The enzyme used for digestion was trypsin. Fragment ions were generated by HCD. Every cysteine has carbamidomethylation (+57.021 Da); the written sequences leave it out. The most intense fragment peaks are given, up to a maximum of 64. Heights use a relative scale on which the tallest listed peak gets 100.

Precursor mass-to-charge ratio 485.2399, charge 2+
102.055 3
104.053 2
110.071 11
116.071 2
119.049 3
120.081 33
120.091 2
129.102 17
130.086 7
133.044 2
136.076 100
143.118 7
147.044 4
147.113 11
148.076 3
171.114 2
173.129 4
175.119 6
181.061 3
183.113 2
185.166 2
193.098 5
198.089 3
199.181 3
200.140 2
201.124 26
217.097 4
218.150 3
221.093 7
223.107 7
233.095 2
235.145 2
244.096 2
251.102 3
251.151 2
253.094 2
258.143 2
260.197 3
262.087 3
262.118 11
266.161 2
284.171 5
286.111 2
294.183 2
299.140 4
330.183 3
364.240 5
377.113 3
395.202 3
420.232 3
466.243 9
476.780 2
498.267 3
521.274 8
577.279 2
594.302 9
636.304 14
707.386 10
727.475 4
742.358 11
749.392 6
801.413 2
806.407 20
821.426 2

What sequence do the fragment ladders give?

For precursor m/z 485.2399 and charge 2+: neutral mass 968.465 Da.

In the y series, reading runs from the C-terminus and begins at water plus a proton (19.018):
y1 147.113: +128.095 = K
y2 260.197: +113.084 = L/I
y3 420.232: +160.035 = C(+57.02)
y4 521.274: +101.042 = T
y5 636.304: +115.030 = D
y6 749.392: +113.088 = L/I
y7 806.407: +57.015 = G
Going from the last y ion to the whole peptide (MH+): 163.07 = Y

With a calculated mass of 968.464 Da, YGIDTCLK is the matched peptide. The mass differences alone cannot distinguish L from I.

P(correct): 99%
What each peak is: 129.102 is y1-H2O, 130.086 is y1-NH3, 133.044 is C(cam) immonium, 136.076 is Y immonium, 143.118 is int. GI-CO, 147.113 is y1, 171.114 is int. GI, 193.098 is a2, 221.093 is b2, 260.197 is y2, 262.087 is int. TC, 377.113 is int. DTC, 420.232 is y3, 521.274 is y4, 636.304 is y5, 749.392 is y6, 806.407 is y7
Probable second peptide in the scan: FNIQAGYR [z=2] - 175.119 is y1, 262.118 is b2, 395.202 is y3, 466.243 is y4, 594.302 is y5, 707.386 is y6, 821.426 is y7